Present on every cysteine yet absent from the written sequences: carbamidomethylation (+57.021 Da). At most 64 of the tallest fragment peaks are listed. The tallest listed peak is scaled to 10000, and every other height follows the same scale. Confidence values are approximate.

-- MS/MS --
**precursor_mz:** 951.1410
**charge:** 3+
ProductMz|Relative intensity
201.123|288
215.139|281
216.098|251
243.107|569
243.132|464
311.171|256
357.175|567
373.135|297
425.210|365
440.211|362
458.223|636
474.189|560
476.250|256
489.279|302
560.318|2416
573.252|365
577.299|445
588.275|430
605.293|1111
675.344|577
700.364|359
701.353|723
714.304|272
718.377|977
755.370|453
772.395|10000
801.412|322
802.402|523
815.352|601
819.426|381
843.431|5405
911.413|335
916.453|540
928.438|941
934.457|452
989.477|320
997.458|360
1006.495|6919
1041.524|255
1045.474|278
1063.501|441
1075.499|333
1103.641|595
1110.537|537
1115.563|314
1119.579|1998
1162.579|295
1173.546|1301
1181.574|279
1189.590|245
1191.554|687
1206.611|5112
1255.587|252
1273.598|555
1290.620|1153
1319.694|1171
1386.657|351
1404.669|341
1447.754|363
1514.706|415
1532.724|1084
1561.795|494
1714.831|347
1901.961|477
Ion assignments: 489.279 -> y4, 560.318 -> y5 +A, 675.344 -> y6 +D, 772.395 -> y7 +P, 843.431 -> y8 +A, 1006.495 -> y9 +Y, 1119.579 -> y10 +L, 1206.611 -> y11 +S, 1319.694 -> y12 +L, 1447.754 -> y13 +Q, 1561.795 -> y14 +N, 243.132 -> b2 +IE, 357.175 -> b3 +N, 458.223 -> b4 +T, 605.293 -> b5 +F, 718.377 -> b6 +L, 819.426 -> b7 +T, 934.457 -> b8 +D, 1063.501 -> b9 +E, 1191.554 -> b10 +Q, 1290.620 -> b11 +V, 1404.669 -> b12 +N, 1532.724 -> b13 +Q, 755.370 -> y7-NH3, 989.477 -> y9-NH3, 1189.590 -> y11-NH3, 1115.563 -> y20-NH3++, 440.211 -> b4-H2O, 700.364 -> b6-H2O, 701.353 -> b6-NH3, 801.412 -> b7-H2O, 802.402 -> b7-NH3, 1045.474 -> b9-H2O, 1173.546 -> b10-H2O, 1273.598 -> b11-NH3, 1386.657 -> b12-H2O, 1514.706 -> b13-H2O, 1714.831 -> b15-H2O, 215.139 -> a2, 577.299 -> a5, 201.123 -> LS internal, 216.098 -> NT internal, 243.107 -> NQ internal, 373.135 -> DEQ internal, 476.250 -> NTFL internal
Peptide: IENTFLTDEQVNQLSLYAPDATVNR
P(correct): 0.99
Modified residues: none
Molecular formula: C124H195N33O44
Calculated monoisotopic mass: 2850.4036 Da
Bonds covered: 20 of 24
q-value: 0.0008

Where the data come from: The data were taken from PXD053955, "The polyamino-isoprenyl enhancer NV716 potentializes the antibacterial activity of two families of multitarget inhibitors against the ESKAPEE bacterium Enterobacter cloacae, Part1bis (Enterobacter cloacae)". Sample species: Enterobacter cloacae. Experimental condition: strain: ATCC 23355; material: cell lysate; extract: streptavidin enrichment of click-labelled proteins. Peptides were produced with trypsin as the protease. MS instrument: Q Exactive Plus. Fragment peaks have been charge-reduced to 1+ wherever their charge could be determined.